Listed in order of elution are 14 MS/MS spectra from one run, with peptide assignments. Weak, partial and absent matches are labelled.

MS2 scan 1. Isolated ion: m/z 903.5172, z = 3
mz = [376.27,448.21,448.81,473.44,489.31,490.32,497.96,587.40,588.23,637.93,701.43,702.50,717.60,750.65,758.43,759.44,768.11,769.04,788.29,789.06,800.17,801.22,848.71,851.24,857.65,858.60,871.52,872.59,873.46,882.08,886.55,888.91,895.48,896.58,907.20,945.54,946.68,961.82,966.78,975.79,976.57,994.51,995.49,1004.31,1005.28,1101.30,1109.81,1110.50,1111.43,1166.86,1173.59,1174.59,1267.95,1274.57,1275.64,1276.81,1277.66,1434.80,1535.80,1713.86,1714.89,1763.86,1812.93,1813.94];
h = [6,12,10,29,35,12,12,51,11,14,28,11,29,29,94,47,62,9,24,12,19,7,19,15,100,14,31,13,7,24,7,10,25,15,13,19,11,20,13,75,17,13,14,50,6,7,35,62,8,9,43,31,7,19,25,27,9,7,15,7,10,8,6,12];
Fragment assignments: 376.27: y1, 489.31: y2, 701.43: y4, 758.43: y5, 895.48: y6, 448.21: y6 2+, 994.51: y7, 497.96: y7 2+, 717.60: y11 2+, 768.11: y12 2+, 882.08: y14 2+, 945.54: b5, 473.44: b5 2+, 1173.59: b7, 587.40: b7 2+, 1274.57: b8, 637.93: b8 2+, 750.65: b10 2+, 800.17: b11 2+, 1713.86: b12, 857.65: b12 2+, 1812.93: b13, 907.20: b13 2+, 975.79: b14 2+, 1004.31: b15 2+, 1110.50: b17 2+, 1166.86: b18 2+, 1101.30: b17-H2O 2+, 995.49: b15-NH3 2+ or b15-H2O 2+, 490.32: y2 13C, 702.50: y4 13C, 759.44: y5 13C, 896.58: y6 13C, 946.68: b5 13C, 1174.59: b7 13C
Best match: (+229.16)-GSK(+229.16)VDIDTPQVDVHGPDLK(+229.16) picked at isotope +1, probable, 95%

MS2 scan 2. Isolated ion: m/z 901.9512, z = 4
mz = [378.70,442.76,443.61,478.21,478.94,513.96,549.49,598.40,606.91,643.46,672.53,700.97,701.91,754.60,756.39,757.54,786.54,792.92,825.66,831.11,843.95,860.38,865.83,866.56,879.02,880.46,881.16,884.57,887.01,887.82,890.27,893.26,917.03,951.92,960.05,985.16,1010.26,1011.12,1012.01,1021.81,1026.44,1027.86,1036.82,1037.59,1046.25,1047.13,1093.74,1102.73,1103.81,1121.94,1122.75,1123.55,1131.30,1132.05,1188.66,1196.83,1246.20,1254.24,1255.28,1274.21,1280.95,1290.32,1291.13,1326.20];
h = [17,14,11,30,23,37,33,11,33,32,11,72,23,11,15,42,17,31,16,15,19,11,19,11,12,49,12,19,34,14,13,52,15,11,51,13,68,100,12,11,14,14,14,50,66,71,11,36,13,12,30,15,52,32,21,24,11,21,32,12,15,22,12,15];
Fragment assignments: 960.05: y18 2+, 1010.26: y19 2+, 1046.25: y20 2+, 1102.73: y21 2+, 1131.30: y22 2+, 754.60: y22 3+, 1196.83: y23 2+, 1254.24: y24 2+, 860.38: y25 3+, 643.46: b5, 756.39: b6, 884.57: b7, 866.56: b7-H2O, 1026.44: b9 or b19-H2O 2+
Best match: (+229.16)-GEAGVLQAAADMGLATQQQEGATNASHTFSSVAR picked at isotope +1, probable, 90%

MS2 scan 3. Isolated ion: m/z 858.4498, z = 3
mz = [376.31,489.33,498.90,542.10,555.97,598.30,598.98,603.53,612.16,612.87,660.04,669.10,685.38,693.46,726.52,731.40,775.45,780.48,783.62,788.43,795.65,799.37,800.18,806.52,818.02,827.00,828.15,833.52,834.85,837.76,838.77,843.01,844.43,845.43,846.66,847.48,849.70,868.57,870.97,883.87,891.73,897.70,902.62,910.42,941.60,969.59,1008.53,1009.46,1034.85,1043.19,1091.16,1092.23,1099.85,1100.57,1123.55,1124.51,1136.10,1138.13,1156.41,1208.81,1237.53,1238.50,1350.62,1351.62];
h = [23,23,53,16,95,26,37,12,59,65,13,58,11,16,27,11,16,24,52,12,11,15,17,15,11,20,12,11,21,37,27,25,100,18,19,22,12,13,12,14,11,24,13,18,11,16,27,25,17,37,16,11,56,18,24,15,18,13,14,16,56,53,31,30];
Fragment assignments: 376.31: y1, 489.33: y2, 693.46: y4, 780.48: y5, 1008.53: y6, 1123.55: y7, 1237.53: y8, 1350.62: y9, 731.40: b5, 868.57: b6, 498.90: b7 2+, 555.97: b8 2+, 612.16: b9 2+, 669.10: b10 2+, 783.62: b12 2+, 897.70: b13 2+, 969.59: b15 2+, 1099.85: b17 2+, 603.53: b9-H2O 2+, 660.04: b10-H2O 2+, 1043.19: y15 2+ or b16 2+, 1124.51: y7 13C, 1238.50: y8 13C, 1351.62: y9 13C
Best match: (+229.16)-GAMIT(+27.99)HQNIINDC(+125.05)SGFIK(+229.16), favoured, 70%; else another sequence or form, outside chance, 30%

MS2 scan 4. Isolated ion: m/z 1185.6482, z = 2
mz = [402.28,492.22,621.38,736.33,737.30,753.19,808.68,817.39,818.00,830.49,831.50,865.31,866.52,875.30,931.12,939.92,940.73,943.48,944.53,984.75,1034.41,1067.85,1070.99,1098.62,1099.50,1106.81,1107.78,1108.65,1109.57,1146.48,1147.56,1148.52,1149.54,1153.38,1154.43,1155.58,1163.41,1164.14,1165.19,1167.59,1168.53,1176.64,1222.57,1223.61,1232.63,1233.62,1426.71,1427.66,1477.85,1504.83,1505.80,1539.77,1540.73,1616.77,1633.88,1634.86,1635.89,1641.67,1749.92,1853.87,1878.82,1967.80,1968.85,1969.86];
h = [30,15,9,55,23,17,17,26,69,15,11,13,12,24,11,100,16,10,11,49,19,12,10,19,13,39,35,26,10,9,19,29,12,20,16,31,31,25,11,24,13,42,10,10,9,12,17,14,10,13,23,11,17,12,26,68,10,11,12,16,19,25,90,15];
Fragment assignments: 402.28: y3, 830.49: y7, 943.48: y8, 1147.56: y10, 1504.83: y11, 753.19: y11 2+, 1633.88: y12, 817.39: y12 2+, 939.92: y14 2+, 492.22: b2, 621.38: b3, 736.33: b4, 865.31: b5, 1222.57: b6, 1426.71: b8, 1539.77: b9, 1967.80: b13, 984.75: b13 2+, 1616.77: y12-NH3, 737.30: b4 13C, 1223.61: b6 13C, 1427.66: b8 13C
Best match: (+229.16)-FDEDEK(+229.16)GFITIVDVQR picked at isotope +1, probable, 95%; else (+229.16)-FDEDEK(+229.16)GFITIVDVQ(+0.98)R, outside chance, 5%

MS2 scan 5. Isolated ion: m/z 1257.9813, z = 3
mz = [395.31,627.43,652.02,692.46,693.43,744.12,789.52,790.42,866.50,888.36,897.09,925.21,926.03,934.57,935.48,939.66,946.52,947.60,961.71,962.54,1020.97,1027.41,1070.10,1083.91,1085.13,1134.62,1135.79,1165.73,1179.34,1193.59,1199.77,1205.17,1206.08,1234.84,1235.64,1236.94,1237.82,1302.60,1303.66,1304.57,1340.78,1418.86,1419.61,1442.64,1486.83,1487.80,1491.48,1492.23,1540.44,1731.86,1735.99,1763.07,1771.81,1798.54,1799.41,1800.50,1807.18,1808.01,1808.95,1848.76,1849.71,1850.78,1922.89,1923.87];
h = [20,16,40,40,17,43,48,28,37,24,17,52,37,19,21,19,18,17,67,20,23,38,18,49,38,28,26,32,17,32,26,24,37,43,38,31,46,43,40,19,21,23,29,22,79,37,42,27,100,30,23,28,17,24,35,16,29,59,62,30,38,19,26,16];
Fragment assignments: 789.52: y4, 395.31: y4 2+, 627.43: y8 2+, 1848.76: y13, 925.21: y13 2+, 1234.84: y18 2+, 1418.86: y21 2+, 946.52: y21 3+, 692.46: b4, 934.57: b6, 1302.60: b9, 652.02: b9 2+, 897.09: b13 2+, 961.71: b14 2+, 1083.91: b16 2+, 1491.48: b23 2+, 1798.54: b26 2+, 1340.78: y9 or y20 2+, 693.43: b4 13C, 790.42: y4 13C, 1303.66: b9 13C, 1849.71: y13 13C
Best match: (+229.16)-AIYDIERPDLITYEPFYTSGYEDK(+229.16)QER picked at isotope +2, probable, 90%

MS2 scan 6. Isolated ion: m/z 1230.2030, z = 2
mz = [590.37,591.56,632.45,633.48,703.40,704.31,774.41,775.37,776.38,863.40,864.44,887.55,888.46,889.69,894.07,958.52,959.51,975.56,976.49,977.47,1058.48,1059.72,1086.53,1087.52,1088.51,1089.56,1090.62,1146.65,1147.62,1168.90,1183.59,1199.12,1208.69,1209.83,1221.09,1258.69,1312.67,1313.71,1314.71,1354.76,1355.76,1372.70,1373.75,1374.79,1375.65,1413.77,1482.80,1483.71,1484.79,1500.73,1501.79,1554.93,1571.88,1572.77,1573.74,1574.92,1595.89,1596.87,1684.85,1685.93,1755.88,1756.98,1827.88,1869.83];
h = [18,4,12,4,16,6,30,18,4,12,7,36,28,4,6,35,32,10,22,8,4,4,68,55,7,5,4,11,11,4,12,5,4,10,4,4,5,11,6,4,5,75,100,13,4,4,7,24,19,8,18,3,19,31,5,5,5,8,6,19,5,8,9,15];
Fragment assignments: 590.37: y3, 863.40: y6, 976.49: y7, 1146.65: y9, 1372.70: y11, 1500.73: y12, 1571.88: y13, 1684.85: y14, 1755.88: y15, 632.45: b4, 703.40: b5, 774.41: b6, 887.55: b7, 958.52: b8, 1086.53: b9, 1183.59: b10, 1312.67: b11, 1595.89: b14, 1258.69: y10-NH3, 1354.76: y11-H2O, 1355.76: y11-NH3, 1483.71: y12-NH3, 1554.93: y13-NH3, 1058.48: a9, 591.56: y3 13C, 633.48: b4 13C, 704.31: b5 13C, 775.37: b6 13C, 864.44: y6 13C, 977.47: y7 13C, 1087.52: b9 13C, 1484.79: y12-NH3 13C
Best match: (+229.16)-SVSEAALAQPEGLLGTDTLK(+229.16) picked at isotope +1, secure, 99%

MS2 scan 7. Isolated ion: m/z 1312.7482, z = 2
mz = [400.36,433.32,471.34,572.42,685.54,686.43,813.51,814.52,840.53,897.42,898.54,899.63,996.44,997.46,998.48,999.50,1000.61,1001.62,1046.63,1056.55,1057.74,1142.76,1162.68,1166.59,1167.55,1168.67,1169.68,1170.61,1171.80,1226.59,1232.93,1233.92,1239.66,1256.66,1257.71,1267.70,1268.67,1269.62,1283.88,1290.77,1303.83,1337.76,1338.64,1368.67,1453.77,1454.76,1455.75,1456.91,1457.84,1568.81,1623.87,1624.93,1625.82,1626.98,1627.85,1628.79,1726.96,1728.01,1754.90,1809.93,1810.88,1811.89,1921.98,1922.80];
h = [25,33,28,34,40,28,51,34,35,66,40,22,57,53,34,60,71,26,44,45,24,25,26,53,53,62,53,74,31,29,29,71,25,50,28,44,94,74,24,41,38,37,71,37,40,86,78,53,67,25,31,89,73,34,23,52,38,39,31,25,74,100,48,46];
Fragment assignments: 433.32: y2, 897.42: y5, 996.44: y6, 1166.59: y8, 1267.70: y9, 1453.77: y11, 1623.87: y13, 1809.93: y15, 400.36: b2, 471.34: b3, 572.42: b4, 685.54: b5, 813.51: b6, 999.50: b8, 1056.55: b9, 1256.66: b11, 1239.66: b11-NH3, 1337.76: b12-H2O, 814.52: b6 13C, 898.54: y5 13C, 1057.74: b9 13C, 1257.71: b11 13C
Best match: (+229.16)-AVATLQGEGLSVTGIVC(+125.05)HVGK(+229.16) picked at isotope +2, probable, 95%; else (+229.16)-AVATLQ(+0.98)GEGLSVTGIVC(+125.05)HVGK(+229.16) picked at isotope +1, outside chance, 5%

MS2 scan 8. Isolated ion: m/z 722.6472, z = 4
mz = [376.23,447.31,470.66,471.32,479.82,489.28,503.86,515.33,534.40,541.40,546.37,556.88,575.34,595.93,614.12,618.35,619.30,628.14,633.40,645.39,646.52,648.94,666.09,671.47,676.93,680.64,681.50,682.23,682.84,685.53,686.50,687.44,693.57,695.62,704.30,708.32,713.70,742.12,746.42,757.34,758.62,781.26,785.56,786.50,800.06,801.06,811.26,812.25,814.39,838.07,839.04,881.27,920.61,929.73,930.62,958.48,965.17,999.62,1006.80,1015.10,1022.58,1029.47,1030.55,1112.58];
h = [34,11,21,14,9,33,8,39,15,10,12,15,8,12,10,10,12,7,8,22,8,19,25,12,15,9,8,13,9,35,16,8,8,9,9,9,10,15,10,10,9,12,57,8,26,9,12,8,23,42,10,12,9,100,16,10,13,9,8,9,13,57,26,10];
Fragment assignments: 376.23: y1, 489.28: y2, 618.35: y3, 746.42: y4, 503.86: y6 2+, 682.84: y9 2+, 929.73: y14 2+, 965.17: y15 2+, 645.39: b4, 958.48: b7, 515.33: b8 2+, 471.32: y2-H2O, 1029.47: b8 or y16 2+, 646.52: b4 13C
Best match: (+229.16)-TSINPSEAPPSIVNEDFLQELK(+229.16) picked at isotope +1, secure, 98%

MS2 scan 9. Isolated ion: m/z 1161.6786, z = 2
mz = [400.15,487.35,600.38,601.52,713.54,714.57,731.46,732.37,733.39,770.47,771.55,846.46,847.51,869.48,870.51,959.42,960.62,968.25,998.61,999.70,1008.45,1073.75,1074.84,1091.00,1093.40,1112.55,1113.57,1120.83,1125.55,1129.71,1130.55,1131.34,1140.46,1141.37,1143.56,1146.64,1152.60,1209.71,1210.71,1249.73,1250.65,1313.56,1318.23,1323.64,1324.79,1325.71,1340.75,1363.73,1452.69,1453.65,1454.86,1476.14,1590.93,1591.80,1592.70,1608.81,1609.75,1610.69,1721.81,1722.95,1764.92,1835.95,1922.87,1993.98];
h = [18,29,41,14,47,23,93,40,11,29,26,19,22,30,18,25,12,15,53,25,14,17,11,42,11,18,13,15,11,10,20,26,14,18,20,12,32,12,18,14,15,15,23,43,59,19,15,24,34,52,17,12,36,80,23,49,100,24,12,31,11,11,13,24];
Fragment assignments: 731.46: y7, 846.46: y8, 959.42: y9, 1209.71: y11, 1323.64: y13, 1452.69: y14, 1608.81: y16, 1721.81: y17, 400.15: b2, 487.35: b3, 600.38: b4, 713.54: b5, 770.47: b6, 869.48: b7, 998.61: b8, 1112.55: b10, 1249.73: b11, 1590.93: b14, 1764.92: b16, 968.25: b18 2+, 601.52: b4 13C, 714.57: b5 13C, 732.37: y7 13C, 870.51: b7 13C, 999.70: b8 13C, 1113.57: b10 13C
Best match: (+229.16)-VASLIGVEGGHLIDSSLGVLR picked at isotope +1, secure, 99%

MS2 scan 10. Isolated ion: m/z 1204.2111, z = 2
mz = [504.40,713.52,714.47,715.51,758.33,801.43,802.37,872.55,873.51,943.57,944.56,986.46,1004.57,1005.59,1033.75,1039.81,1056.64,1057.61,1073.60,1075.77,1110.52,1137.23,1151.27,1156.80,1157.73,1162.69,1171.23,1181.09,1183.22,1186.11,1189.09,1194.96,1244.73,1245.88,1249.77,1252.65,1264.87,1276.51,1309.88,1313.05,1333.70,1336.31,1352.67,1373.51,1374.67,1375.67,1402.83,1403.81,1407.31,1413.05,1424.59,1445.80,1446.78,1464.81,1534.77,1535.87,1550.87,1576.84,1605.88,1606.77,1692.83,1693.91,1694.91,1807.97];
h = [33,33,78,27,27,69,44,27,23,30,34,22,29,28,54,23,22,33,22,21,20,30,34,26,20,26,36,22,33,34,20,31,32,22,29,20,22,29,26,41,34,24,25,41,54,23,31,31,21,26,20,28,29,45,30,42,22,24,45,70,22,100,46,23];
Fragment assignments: 504.40: y3, 714.47: y5, 801.43: y6, 872.55: y7, 943.57: y8, 1056.64: y9, 1157.73: y10, 1244.73: y11, 1402.83: y13, 1606.77: y15, 1693.91: y16, 1039.81: y20 2+, 713.52: b5, 1004.57: b8, 1162.69: b10, 1249.77: b11, 1534.77: b14, 1605.88: b15, 1692.83: b16, 986.46: b8-H2O, 1073.60: b9-H2O, 1445.80: b13-H2O, 1194.96: p-H2O 2+, 715.51: y5 13C, 802.37: y6 13C, 1245.88: y11 13C, 1403.81: y13 13C, 1694.91: y16 13C
Best match: (+229.16)-VGTILSGFSASTLAASPIGAK(+229.16) picked at isotope +1, secure, 99%

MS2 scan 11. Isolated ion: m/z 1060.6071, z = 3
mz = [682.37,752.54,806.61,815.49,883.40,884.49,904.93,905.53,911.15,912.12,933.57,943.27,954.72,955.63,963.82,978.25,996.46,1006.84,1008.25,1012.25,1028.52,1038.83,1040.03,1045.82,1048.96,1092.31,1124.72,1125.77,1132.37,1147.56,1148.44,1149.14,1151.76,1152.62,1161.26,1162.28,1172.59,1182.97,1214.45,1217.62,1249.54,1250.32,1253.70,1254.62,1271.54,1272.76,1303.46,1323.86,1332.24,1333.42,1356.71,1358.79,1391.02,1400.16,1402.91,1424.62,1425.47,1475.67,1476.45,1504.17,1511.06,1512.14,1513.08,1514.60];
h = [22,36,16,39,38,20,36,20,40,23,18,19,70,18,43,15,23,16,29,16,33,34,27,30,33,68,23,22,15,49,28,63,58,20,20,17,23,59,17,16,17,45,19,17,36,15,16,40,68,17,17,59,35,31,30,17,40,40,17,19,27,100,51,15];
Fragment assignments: 752.54: y5, 883.40: y6, 996.46: y7, 806.61: y10 2+, 1147.56: y17 2+, 1182.97: y18 2+, 1332.24: y21 2+, 1425.47: y22 2+, 815.49: b5, 1172.59: b9, 1271.54: b10, 1358.79: b11, 963.82: b14 2+, 1028.52: b15 2+, 1149.14: b17 2+, 1250.32: b19 2+, 1323.86: b20 2+, 1402.91: b22 2+, 1253.70: b10-H2O, 884.49: y6 13C
Best match: (+229.16)-TWGLQATNAVSPLK(+229.16)EQ(+0.98)IMAFASK(+229.16), uncertain, 40%; else (+229.16)-TWGLQATN(+0.98)AVSPLK(+229.16)EQIMAFASK(+229.16), outside chance, 25%; else (+229.16)-TWGLQATNAVSPLK(+229.16)EQIMAFASK(+229.16) picked at isotope +1, outside chance, 25%

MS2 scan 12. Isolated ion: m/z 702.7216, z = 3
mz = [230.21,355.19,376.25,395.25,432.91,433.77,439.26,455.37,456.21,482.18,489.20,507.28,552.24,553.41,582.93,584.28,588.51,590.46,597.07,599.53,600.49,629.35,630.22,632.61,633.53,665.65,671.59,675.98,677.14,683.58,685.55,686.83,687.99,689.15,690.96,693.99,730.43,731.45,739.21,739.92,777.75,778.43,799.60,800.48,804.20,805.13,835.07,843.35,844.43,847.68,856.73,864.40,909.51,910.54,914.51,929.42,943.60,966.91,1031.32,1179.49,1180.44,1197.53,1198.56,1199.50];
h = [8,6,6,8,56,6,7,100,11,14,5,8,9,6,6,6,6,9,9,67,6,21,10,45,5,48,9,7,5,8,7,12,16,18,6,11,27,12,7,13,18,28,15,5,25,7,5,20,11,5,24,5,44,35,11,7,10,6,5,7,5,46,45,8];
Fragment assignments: 395.25: y3, 482.18: y4, 629.35: y5, 843.35: y7, 914.51: y8, 1197.53: y10, 599.53: y10 2+, 778.43: y11 2+, 439.26: b3, 552.24: b4, 909.51: b5, 455.37: b5 2+, 597.07: b7 2+, 632.61: b8 2+, 689.15: b9 2+, 739.92: b10 2+, 856.73: b12 2+, 590.46: y10-H2O 2+, 804.20: b11-H2O 2+, 730.43: y6 or b10-H2O 2+, 630.22: y5 13C, 844.43: y7 13C
Best match: C(+125.05)PLLK(+229.16)PWALTFSYGR, secure, 99%

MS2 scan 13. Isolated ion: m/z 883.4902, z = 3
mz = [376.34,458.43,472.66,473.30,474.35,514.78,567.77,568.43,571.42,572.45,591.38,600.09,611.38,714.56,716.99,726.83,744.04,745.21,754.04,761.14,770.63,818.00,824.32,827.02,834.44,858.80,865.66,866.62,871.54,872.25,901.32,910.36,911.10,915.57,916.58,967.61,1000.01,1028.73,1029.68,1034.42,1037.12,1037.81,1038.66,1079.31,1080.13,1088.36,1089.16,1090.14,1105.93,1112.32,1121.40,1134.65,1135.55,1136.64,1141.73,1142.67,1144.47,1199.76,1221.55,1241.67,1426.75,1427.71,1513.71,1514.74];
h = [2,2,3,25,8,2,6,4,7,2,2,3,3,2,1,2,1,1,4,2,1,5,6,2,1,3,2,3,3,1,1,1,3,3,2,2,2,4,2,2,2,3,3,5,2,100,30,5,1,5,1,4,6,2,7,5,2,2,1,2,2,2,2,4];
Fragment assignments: 473.30: y2, 1134.65: y8, 567.77: y8 2+, 611.38: y9 2+, 754.04: y11 2+, 915.57: b7, 1028.73: b8, 1141.73: b9, 600.09: b10 2+, 1513.71: b12, 1088.36: b18 2+, 474.35: y2 13C, 916.58: b7 13C, 1029.68: b8 13C, 1142.67: b9 13C
Best match: (+229.16)-LTFPGGLLIGC(+125.05)SPGFM(+15.99)NVPK(+229.16) picked at isotope +1, favoured, 80%; else (+229.16)-LTFPGGLLIGC(+125.05)SP(+15.99)GFMNVPK(+229.16) picked at isotope +1, outside chance, 15%

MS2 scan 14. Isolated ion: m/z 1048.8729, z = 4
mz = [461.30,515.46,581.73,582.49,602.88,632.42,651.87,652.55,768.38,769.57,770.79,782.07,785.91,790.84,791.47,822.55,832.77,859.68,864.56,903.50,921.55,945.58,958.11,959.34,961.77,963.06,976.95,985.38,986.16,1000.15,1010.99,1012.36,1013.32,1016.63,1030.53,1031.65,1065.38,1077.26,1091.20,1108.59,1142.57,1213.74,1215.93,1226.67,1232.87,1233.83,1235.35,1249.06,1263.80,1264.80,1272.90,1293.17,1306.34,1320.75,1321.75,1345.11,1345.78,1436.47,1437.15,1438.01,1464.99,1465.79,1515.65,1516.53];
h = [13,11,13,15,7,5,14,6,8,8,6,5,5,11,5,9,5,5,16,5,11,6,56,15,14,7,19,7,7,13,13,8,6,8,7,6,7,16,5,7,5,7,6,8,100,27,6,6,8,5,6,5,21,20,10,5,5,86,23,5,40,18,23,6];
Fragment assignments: 602.88: y9 2+, 1000.15: y16 2+, 1077.26: y18 2+, 1232.87: y21 2+, 1306.34: y22 2+, 1436.47: y24 2+, 958.11: y24 3+, 1464.99: y25 2+, 976.95: y25 3+, 1515.65: y26 2+, 1226.67: y32 3+, 515.46: b3, 822.55: b6, 921.55: b7, 461.30: b7 2+, 1263.80: b10, 1320.75: b11, 864.56: y6-H2O or b14 2+, 1010.99: y26 3+ or b17-H2O 2+, 1264.80: b10 13C, 1321.75: b11 13C
Best match: (+229.16)-TLAPPLVQITGPYFPTLPGLVLQVLEPPQHGALQK(+229.16) picked at isotope +1, probable, 90%

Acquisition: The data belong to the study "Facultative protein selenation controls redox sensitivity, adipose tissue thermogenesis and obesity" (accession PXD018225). Sample source (organism): Mus musculus. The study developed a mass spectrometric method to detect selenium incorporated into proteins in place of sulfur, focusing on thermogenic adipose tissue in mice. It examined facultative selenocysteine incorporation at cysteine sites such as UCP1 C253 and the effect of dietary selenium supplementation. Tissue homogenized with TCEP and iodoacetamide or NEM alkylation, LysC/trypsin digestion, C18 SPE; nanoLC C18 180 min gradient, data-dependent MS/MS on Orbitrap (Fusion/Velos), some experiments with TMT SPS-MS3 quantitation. Enzymatic digestion was performed using trypsin. Acquisition: CID on LTQ Orbitrap Velos. Fragments were measured at unit resolution, so match them within 0.5 m/z.